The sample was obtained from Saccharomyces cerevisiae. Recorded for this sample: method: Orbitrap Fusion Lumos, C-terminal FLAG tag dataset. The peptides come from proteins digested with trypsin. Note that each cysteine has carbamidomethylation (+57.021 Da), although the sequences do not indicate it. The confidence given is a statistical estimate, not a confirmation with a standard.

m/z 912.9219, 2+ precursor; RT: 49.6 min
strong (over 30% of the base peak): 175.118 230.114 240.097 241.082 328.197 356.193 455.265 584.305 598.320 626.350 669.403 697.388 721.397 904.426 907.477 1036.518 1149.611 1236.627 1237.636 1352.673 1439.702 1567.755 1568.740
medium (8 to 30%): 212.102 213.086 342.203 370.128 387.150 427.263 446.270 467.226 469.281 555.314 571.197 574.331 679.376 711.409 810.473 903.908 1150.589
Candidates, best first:
#1 QEESDSIEWFQSALR [almost certain]
Mods: none
Formula: C79H117N21O29
Intensity explained: 39%
Bonds covered: 9 of 14
Protein: Superkiller protein 3 (SKI3, P17883)
Residues: 716-730
Species: Saccharomyces cerevisiae
Precursor neutral mass: 1823.829 Da
Ions assigned: 175.118 (y1+) | 230.114 (a2+) | 240.097 (b2-H2O+) | 241.082 (b2-NH3+) | 370.128 (b3-NH3+) | 387.150 (b3+) | 446.270 (y4+) | 571.197 (b5-H2O+) | 574.331 (y5+) | 721.397 (y6+) | 903.908 (precursor-H2O++) | 907.477 (y7+) | 1036.518 (y8+) | 1149.611 (y9+) | 1236.627 (y10+)